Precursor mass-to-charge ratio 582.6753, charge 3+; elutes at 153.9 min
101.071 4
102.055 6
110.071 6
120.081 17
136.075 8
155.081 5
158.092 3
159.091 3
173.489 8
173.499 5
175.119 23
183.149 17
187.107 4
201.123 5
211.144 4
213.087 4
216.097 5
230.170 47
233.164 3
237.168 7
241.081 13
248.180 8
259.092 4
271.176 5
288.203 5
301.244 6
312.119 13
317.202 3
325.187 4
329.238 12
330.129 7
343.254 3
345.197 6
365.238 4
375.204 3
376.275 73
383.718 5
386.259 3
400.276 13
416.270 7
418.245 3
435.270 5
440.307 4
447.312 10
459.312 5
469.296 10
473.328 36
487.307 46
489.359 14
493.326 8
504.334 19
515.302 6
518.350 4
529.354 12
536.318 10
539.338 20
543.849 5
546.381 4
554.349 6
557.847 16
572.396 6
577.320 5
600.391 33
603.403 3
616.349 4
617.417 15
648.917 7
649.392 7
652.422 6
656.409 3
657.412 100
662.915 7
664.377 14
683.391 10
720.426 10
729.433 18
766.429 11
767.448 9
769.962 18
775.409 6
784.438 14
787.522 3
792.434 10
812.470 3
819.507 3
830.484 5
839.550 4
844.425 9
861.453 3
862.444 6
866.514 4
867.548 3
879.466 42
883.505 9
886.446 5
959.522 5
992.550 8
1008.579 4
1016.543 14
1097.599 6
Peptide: [+229.1629]-VASLGPISQQTFLR
Est. probability: 0.99
Other candidates: -
Mods: a TMT 6/10/11-plex tag on the N-terminus
Share of listed intensity explained: 42%
Cleavages seen: 13 of 13
Observed mass: 1745.004 Da
Residues whose order the peaks leave open: none
Fragment annotation: 175.12 [y1], 288.20 [y2], 435.27 [y3], 536.32 [y4], 664.38 [y5], 792.43 [y6], 879.47 [y7], 992.55 [y8], 329.24 [b1], 400.28 [b2], 487.31 [b3], 600.39 [b4], 657.41 [b5], 867.55 [b7], 158.09 [y1-NH3], 271.18 [y2-NH3], 418.25 [y3-NH3], 775.41 [y6-NH3], 861.45 [y7-H2O], 862.44 [y7-NH3], 469.30 [b3-H2O], 301.24 [a1], 459.31 [a3], 572.40 [a4], 839.55 [a7], 101.07 [Imm-Q], 120.08 [Imm-F], 230.17 [intact tag]

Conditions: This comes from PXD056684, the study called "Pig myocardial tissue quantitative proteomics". Source organism: Sus scrofa domesticus. The study asks how low cumulative doses of doxorubicin affect the myocardium of pigs with pre-existing left ventricular pressure overload from aortic banding. Sixteen pigs were split into control, doxorubicin, banding and banding plus doxorubicin groups, and the heart tissue was analysed by TMT10plex quantitative proteomics, with groups mixed within each multiplex run. The digest was prepared with trypsin. Instrument and fragmentation method: Orbitrap Fusion, HCD.